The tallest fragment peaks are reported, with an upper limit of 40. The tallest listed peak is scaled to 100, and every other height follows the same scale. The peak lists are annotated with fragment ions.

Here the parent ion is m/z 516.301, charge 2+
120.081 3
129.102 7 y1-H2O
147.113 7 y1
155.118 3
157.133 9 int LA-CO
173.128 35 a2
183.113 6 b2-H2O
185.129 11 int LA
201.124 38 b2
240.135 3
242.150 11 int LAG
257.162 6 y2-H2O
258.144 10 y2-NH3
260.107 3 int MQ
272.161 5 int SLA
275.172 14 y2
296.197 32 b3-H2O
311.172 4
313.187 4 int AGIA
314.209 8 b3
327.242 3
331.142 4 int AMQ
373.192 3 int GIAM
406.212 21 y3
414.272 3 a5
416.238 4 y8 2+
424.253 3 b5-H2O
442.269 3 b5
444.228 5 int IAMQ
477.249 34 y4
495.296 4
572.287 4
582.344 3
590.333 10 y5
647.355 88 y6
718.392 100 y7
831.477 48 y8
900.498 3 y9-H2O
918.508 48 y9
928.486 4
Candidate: LSLAGIAMQK (99%)
Mods: none | Precursor neutral mass: 1030.587 Da | Stretches of unproven order: none

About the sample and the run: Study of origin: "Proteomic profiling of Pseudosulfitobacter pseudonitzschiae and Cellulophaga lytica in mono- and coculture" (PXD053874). Species in the dataset: Cellulophaga lytica and Pseudosulfitobacter pseudonitzschiae. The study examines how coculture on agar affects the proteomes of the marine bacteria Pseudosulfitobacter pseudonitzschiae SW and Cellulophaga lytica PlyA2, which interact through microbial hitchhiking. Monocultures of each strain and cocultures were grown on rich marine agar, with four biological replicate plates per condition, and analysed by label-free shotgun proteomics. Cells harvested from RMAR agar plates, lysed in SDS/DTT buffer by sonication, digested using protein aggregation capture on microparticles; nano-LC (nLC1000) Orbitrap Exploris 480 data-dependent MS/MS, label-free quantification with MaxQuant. Experimental condition: material: cells from agar colonies; medium: RMAR agar (1.2% agar). Digestion protease: trypsin. For these measurements the instrument was Orbitrap Exploris 480 and fragmentation was done by HCD.